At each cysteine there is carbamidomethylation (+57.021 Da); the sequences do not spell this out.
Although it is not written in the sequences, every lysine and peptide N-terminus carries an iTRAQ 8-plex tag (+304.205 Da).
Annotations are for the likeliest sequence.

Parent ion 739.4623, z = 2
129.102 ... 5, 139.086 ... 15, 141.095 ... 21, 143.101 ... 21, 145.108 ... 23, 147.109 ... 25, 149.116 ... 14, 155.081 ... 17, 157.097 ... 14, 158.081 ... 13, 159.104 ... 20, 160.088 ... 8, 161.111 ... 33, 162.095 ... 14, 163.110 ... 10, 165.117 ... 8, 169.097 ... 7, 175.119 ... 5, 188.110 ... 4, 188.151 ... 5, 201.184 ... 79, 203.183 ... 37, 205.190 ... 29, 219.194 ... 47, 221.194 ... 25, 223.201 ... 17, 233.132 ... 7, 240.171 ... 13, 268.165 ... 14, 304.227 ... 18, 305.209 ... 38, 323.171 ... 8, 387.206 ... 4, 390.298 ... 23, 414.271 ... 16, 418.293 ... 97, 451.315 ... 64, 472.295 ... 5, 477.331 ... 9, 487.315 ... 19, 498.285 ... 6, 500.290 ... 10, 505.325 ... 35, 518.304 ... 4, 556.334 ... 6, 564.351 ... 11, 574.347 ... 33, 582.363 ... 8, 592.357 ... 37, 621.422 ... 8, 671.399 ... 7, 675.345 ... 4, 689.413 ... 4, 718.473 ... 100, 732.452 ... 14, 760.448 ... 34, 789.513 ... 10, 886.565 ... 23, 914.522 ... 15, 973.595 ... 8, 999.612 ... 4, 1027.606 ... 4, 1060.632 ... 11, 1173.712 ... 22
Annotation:
451.315  y1 +K
621.422  y3 +GI
718.473  y4 +P
789.513  y5 +A
886.565  y6 +P
973.595  y7 +S
1060.632  y8 +S
418.293  b1 +L
505.325  b2 +S
592.357  b3 +S
689.413  b4 +P
760.448  b5 +A
914.522  b7 +PG
1027.606  b8 +I
487.315  b2-H2O
574.347  b3-H2O
671.399  b4-H2O
390.298  a1
477.331  a2
732.452  a5
999.612  a8
155.081  internal-PG
169.097  internal-PA
268.165  internal-PGI
323.171  internal-PAPG
305.209  cleaved tag
Match: LSSPAPGIK (confident)
Calculated monoisotopic mass: 1476.9125 Da; Precursor error: -1.7 ppm; Bonds covered: 8 of 8; Protein match: Phosphoribulokinase (Prk, B5Y5F0); Position in protein: 292-300; Organism: Phaeodactylum tricornutum; Neutral mass: 1476.910 Da; Order not fixed by the main ion series: none

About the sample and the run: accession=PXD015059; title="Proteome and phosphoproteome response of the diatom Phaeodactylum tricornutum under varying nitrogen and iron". The material is from Phaeodactylum tricornutum. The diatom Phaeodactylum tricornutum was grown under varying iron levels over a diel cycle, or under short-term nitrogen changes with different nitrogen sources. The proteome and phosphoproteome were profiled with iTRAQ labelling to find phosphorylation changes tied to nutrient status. Sample conditions: material: cells. Proteins were cut into peptides with trypsin. What were the spectra measured on? LTQ Orbitrap Velos.